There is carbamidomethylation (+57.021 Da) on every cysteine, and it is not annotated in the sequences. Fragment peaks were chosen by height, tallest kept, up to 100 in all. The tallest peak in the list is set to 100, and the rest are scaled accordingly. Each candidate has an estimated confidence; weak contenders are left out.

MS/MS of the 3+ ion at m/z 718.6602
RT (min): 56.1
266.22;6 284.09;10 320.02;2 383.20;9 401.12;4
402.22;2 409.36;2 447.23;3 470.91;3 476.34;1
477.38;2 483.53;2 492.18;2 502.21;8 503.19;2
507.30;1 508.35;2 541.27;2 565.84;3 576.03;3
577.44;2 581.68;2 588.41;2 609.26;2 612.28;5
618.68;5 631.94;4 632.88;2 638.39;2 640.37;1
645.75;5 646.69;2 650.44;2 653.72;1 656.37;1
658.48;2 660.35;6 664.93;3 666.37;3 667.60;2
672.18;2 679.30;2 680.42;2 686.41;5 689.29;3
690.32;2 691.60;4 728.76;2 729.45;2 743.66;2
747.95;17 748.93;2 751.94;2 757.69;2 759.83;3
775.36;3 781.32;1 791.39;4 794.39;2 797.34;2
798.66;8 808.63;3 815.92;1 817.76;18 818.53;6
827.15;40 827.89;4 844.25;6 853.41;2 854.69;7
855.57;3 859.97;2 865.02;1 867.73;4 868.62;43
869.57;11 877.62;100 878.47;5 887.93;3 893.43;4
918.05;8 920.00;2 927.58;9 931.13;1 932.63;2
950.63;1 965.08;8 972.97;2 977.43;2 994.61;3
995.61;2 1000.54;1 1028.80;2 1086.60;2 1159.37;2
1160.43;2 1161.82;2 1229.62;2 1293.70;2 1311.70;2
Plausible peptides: {"[+27.9949]-ATTVTGTPCQDWAAQEPHR": "85%"}
Modified residues: formylation on the N-terminus
Calculated monoisotopic mass: 2152.9596 Da
Error: -0.4 ppm
From protein: Plasminogen (PLG, P00747)
Protein positions: 494-512
Neutral mass: 2152.959 Da
Peak identities: 409.36: y3; 666.37: y5; 994.61: y8; 747.95: y12(2+); 827.15: y14(2+); 877.62: y15(2+); 401.12: b4; 502.21: b5; 660.35: b7; 791.39: y7-17; 817.76: y14-18(2+); 868.62: y15-18(2+); 284.09: b3-18; 383.20: b4-18; 503.19: b5+i; 995.61: y8+i

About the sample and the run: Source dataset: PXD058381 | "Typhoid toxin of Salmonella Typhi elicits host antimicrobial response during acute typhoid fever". The sample material stems from Homo sapiens. Plasma immunodepleted of 14 abundant proteins (MARS-14), acetone precipitated, S-Trap trypsin digestion; nanoLC (125 min gradient, C18) on Orbitrap Elite, label-free quantification with MaxQuant. Recorded for this sample: material: blood plasma, immunodepleted of 14 abundant proteins. The sample was digested using trypsin. Run on LTQ Orbitrap Elite, fragmented with CID. The fragment scans are low resolution (about ±0.5 m/z).